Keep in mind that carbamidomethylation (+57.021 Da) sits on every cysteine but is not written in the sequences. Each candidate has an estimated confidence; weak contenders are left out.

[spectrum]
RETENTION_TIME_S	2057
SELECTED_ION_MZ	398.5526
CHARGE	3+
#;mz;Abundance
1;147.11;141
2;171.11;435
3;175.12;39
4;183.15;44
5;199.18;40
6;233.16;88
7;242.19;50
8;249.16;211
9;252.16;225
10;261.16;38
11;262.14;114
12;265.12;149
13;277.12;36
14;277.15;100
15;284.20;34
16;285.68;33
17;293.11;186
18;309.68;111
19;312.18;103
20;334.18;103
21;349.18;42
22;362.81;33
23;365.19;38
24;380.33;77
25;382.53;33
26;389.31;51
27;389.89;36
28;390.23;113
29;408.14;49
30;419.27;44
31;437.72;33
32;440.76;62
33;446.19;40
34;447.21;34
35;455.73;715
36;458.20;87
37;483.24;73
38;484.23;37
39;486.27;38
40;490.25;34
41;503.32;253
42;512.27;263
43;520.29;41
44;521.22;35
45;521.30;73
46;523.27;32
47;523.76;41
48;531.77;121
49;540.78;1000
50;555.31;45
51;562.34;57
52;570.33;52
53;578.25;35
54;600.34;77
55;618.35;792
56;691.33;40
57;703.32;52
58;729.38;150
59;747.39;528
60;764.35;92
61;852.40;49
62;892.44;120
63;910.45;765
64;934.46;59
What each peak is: 147.11 -> y1, 262.14 -> y2, 390.23 -> y3, 503.32 -> y4, 252.16 -> y4++, 618.35 -> y5, 309.68 -> y5++, 747.39 -> y6, 910.45 -> y7, 455.73 -> y7++, 512.27 -> y8++, 540.78 -> y9++, 171.11 -> b2, 284.20 -> b3, 691.33 -> b6, 600.34 -> y5-H2O, 729.38 -> y6-H2O, 365.19 -> y6-H2O++, 892.44 -> y7-H2O, 447.21 -> y7-NH3++, 531.77 -> y9-H2O++, 242.19 -> int. LK, 249.16 -> int. LY-CO, 265.12 -> int. YE-CO, 277.15 -> int. LY, 293.11 -> int. YE, 334.18 -> int. GLY, 408.14 -> int. YEN[+0.9840], 521.22 -> int. LYEN[+0.9840]
Interpretation: IGLYEN[+0.9840]LKDK (99%)
Modified residues: deamidation on N6 | Calculated mass: 1192.6340 Da | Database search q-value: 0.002 | Protein match: Acetyl-CoA carboxylase ACC1 (ACC1, S8FE00) | Observed mass: 1192.636 Da | Order not shown by the fragments: none

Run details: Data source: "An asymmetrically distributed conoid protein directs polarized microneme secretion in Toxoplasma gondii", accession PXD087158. Species of origin: Toxoplasma gondii ME49. Sample conditions: extract: streptavidin enrichment of biotinylated proteins, in-gel tryptic digest. Digestion protease: trypsin.